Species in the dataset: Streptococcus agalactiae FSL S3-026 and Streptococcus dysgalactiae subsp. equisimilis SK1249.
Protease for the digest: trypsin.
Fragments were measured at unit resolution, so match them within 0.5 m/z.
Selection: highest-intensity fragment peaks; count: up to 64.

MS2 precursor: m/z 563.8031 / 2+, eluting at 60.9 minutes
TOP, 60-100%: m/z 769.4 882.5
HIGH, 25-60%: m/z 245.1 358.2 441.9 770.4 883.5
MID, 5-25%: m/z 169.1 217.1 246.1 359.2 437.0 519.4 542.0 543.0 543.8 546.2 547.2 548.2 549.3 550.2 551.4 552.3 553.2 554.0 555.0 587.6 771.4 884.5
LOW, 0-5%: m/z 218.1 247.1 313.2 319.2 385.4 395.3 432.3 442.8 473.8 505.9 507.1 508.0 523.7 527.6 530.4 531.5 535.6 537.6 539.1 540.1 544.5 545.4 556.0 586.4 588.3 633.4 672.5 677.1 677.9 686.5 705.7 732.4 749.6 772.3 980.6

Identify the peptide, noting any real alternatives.
LMLPNYTFK [0.99]

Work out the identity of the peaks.
395.3 y3, 769.4 y6, 385.4 y6^2, 882.5 y7, 441.9 y7^2, 245.1 b2, 358.2 b3, 732.4 b6, 980.6 b8, 551.4 b5-H2O, 217.1 a2, 555.0 p-H2O^2, 359.2 b3 M+1, 770.4 y6 M+1, 883.5 y7 M+1